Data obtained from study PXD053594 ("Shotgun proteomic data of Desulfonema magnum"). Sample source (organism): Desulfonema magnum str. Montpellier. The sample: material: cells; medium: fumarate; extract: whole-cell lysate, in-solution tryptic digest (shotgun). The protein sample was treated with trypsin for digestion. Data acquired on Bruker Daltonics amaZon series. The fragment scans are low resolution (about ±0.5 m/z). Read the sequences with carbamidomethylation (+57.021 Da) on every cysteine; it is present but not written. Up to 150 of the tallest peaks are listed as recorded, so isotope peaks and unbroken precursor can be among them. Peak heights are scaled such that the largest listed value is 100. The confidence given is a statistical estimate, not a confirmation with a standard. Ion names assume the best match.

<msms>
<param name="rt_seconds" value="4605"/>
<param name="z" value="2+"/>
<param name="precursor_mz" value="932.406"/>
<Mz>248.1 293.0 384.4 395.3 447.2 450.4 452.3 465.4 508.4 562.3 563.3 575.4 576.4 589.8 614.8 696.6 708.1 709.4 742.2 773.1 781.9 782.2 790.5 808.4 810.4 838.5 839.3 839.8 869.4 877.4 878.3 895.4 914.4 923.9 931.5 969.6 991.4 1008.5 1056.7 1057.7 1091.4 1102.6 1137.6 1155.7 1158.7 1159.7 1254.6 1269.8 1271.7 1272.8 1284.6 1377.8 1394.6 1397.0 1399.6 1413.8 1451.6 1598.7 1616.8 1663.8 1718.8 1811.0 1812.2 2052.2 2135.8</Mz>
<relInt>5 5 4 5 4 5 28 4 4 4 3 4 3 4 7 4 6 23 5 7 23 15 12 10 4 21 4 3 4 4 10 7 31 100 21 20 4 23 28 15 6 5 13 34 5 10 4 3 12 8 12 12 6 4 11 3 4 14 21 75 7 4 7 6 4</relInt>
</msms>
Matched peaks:
mz,ion
395.3,y3
452.3,y4
709.4,y6
838.5,y7
969.6,y8
1056.7,y9
1271.7,y11
1399.6,y12
781.9,y13++
1663.8,y14
465.4,b4
808.4,b7
895.4,b8
1155.7,b10
1284.6,b11
1616.8,b14
562.3,y5-H2O
1254.6,y11-NH3
773.1,y13-H2O++
575.4,b5-H2O
790.5,b7-H2O
877.4,b8-H2O
1008.5,b9-H2O
1137.6,b10-H2O
1394.6,b12-H2O
1451.6,b13-H2O
1598.7,b14-H2O
923.9,precursor-H2O++
1057.7,y9 iso1
1272.8,y11 iso1
Possible peptides: {"SLTYQNTSMEEQGFTK": "almost certain"}
Modifications: none
Calculated mass: 1862.8356 Da
Share of listed intensity explained: 71%
Backbone bonds with an ion: 12 of 15
Species: Desulfonema magnum
Measured neutral mass: 1862.797 Da